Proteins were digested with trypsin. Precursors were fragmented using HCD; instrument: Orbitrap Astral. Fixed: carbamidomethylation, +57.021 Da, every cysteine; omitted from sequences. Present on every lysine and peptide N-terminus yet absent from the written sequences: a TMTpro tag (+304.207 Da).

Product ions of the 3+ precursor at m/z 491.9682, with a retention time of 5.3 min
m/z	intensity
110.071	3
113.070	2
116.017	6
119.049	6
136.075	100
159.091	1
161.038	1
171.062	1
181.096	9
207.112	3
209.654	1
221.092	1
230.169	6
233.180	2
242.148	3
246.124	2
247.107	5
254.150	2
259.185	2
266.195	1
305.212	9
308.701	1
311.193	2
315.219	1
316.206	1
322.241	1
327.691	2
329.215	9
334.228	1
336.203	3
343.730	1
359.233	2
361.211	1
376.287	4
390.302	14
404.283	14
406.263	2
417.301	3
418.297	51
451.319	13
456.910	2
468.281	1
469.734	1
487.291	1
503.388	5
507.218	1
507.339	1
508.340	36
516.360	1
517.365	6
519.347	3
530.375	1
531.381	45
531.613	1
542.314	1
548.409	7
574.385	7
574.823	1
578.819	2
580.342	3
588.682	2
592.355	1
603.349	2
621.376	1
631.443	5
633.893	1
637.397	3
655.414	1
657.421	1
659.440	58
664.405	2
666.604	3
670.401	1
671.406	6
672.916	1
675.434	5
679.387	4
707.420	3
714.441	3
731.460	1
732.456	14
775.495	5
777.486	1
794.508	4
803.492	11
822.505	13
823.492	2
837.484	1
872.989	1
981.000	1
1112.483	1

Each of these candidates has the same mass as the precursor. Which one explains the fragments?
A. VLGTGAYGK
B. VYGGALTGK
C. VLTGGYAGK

Option: A; peptide: VLGTGAYGK. Match counts for b and y ions: 10 for A, 3 for B and 6 for C.

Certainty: 99%
Matched peaks: 136.075: Imm-Y, 508.340: y2, 732.456: b5, 404.283: b1, 451.319: y1, 803.492: b6, 305.212: intact tag, 574.385: b3, 671.406: y3, 517.365: b2, 675.434: b4, 775.495: a6, 376.287: a1, 336.203: y3++, 714.441: b5-H2O, 327.691: y3-NH3++, 657.421: b4-H2O